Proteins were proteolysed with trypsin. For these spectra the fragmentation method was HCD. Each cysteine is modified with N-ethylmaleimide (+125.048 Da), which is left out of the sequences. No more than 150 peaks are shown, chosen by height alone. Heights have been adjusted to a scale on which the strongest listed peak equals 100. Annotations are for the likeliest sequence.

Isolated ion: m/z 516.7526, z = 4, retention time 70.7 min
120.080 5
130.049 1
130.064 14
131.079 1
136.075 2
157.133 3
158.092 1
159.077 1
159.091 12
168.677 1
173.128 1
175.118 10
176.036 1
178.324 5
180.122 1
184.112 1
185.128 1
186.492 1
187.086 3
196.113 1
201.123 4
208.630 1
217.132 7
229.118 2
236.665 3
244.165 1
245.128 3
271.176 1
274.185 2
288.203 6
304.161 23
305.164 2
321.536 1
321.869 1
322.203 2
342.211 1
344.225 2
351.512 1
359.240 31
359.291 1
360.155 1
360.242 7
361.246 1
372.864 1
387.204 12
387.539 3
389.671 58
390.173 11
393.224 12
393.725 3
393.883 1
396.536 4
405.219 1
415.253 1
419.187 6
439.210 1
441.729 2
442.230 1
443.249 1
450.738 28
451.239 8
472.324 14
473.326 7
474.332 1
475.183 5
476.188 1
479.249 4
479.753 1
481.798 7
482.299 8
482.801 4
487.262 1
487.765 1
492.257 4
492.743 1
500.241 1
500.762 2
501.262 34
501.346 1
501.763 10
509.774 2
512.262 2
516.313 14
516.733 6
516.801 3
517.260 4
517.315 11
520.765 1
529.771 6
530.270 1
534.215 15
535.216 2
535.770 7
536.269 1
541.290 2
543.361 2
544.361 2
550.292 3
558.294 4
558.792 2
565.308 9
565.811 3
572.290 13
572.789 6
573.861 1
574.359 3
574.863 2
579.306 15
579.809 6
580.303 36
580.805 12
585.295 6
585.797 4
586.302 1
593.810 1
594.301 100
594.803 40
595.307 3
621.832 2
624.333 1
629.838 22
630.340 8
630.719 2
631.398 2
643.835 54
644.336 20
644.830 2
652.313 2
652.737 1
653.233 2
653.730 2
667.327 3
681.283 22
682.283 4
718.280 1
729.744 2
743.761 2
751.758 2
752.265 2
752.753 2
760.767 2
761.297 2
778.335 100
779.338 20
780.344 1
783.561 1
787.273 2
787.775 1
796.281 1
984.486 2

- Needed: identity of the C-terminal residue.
  It is arginine (R).

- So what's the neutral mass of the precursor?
  With 1.00728 as the proton mass, (m/z − 1.00728) × 4 = 2062.981 Da.

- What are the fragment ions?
  b9(2+) (594.301), y6 (778.335), y6(2+) (389.671), b10(2+) (643.835), b9(2+) iso1 (594.803), b8(2+) (501.262), b7(2+) (450.738), y2 (304.161), y5 (681.283), b10(2+) iso1 (644.336), y6 iso1 (779.338), y4 (534.215), internal TWV (387.204), b6(2+) (393.224), imm(W) (159.091), y6(2+) iso1 (390.173), b8(2+) iso1 (501.763), y1 (175.118), b7(2+) iso1 (451.239), internal FP-CO (217.132), y3 (419.187), b9-H2O(2+) (585.295), imm(F) (120.080), internal PFDD (475.183), internal LD-CO (201.123), b9(3+) (396.536), b8-H2O(2+) (492.257), b9-H2O(2+) iso1 (585.797), y5 iso1 (682.283), b6(2+) iso1 (393.725), b9(2+) iso2 (595.307), internal FP (245.128), internal LD (229.118), y4 iso1 (535.216), b7-H2O(2+) (441.729), y2 iso1 (305.164), b8-NH3 (984.486), b3-NH3 (443.249), internal PFD (360.155), y6 iso2 (780.344), y7(2+) (439.210), b9-H2O(2+) iso2 (586.302), b8-NH3(2+) (492.743), b7-H2O(2+) iso1 (442.230), y1-NH3 (158.092), internal PFDD iso1 (476.188)

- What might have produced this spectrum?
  {"RRFPLDDTWVPFDDER": "99%"}

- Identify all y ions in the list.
  y1, y2, y3, y4, y5, y6 and y7.

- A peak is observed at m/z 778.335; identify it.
  m/z 778.335 is assigned as y6, that is, the last 6 residues (PFDDER), charge 1+.

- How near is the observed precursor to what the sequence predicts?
  The calculated m/z comes out at 516.7538, for an error of -2.3 ppm.

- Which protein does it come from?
  Glycogen debranching enzyme (Rt10032_c19g6187, A0A511KP74, Rhodotorula toruloides), residues 1226 to 1241; it is shared, with other genes numbering 2.